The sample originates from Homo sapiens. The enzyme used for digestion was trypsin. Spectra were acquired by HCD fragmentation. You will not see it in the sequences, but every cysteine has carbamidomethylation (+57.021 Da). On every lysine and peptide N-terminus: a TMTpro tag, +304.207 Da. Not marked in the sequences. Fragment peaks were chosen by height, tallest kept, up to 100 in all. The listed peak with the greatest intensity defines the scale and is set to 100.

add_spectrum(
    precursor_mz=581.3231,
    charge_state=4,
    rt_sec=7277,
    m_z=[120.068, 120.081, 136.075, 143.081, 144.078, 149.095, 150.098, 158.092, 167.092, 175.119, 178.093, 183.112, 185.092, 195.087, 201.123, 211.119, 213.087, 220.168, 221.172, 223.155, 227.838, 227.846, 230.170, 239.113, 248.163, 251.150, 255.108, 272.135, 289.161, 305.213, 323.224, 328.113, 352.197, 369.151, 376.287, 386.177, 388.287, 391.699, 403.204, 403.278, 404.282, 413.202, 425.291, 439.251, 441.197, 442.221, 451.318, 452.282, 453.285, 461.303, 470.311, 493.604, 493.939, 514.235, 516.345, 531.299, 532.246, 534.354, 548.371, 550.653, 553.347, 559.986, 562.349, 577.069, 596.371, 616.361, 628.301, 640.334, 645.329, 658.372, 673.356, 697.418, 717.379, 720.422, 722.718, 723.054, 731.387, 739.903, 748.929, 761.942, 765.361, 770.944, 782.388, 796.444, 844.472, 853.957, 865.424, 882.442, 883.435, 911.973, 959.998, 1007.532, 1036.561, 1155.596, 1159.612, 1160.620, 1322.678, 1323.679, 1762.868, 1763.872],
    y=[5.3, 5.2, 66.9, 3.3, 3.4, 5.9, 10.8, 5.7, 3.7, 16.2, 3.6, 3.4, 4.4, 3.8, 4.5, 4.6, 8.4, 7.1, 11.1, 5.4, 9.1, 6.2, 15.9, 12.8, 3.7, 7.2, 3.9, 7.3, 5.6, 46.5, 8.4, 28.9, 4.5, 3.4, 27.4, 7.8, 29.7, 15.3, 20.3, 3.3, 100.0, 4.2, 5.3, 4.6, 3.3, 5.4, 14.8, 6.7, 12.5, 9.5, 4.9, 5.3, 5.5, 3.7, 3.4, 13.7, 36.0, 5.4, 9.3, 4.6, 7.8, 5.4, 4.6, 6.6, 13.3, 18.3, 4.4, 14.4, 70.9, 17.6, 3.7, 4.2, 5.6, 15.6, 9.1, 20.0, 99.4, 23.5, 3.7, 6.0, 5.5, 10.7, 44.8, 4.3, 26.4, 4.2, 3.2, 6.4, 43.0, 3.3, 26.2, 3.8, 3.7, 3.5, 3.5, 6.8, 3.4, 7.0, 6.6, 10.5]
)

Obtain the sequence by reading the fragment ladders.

The precursor has m/z 581.3231 and charge 4+, which gives a neutral mass of 2321.263 Da.

We read the y series from the C-terminus, starting from water plus a proton (19.018):
y1 175.119: +156.101 = R
y2 289.161: +114.042 = N
y3 403.204: +114.043 = N
y4 532.246: +129.042 = E
y5 645.329: +113.083 = L/I
y6 782.388: +137.059 = H
y7 883.435: +101.047 = T
Mass difference, last y ion to MH+: 1438.84 = a stretch of undetermined residues

Start at 1.007 (a proton) and follow the b series from the N-terminus:
b1 404.282: +403.275 = V with the terminal +304.21
b3 616.361: +212.079 = possibly D + P
b4 731.387: +115.026 = D
b5 844.472: +113.085 = L/I
b6 1007.532: +163.060 = Y

Given the precursor mass, the b ion at 1007.532 and the y ion at 883.435 break bonds that are 432.31 apart: K(+304.21)

The steps fix V<gap 212.079>DLYKTHLENNR, where a mass stands for residues that they leave open. Mass does not tell L from I, so L stands for either.

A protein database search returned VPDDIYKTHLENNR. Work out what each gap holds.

212.079 = PD (calculated 212.080)
The peptide's calculated mass is 2321.262 Da.

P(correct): 0.99
Matched peaks: b1 (404.28), b4 (731.39), y5 (645.33), immonium Y (136.08), intact tag (305.21), y6 (782.39), y7 (883.44), y4 (532.25), internal-PDD (328.11), a1 (376.29), b5 (844.47), y13++ (960.00), y9++ (739.90), y3 (403.20), b3 (616.36), y8++ (658.37), y1 (175.12), b7++ (720.42), y6++ (391.70), y13+++ (640.33), y10+++ (531.30), internal-YK (596.37), internal-TH (239.11), b8++ (770.94), internal-PD (213.09), y3-NH3 (386.18), y2-NH3 (272.14), internal-HL (251.15), parent-NH3++++ (577.07), b8-H2O++ (761.94), y1-NH3 (158.09), y2 (289.16), y6-NH3 (765.36), y9+++ iso1 (493.94), internal-HL-CO (223.16), y7++ (442.22), internal-KT (534.35), b9+++ (559.99), y9+++ (493.60), y8+++ (439.25), internal-TH-CO (211.12), internal-THL (352.20), y5-NH3 (628.30), internal-PD-CO (185.09), y10++ (796.44), internal-YKT (697.42), y11++ (853.96), b6 (1007.53), internal-PDDIYK (1036.56), y4-H2O (514.24), internal-KT-H2O (516.35), internal-PDDI (441.20), y7-H2O (865.42)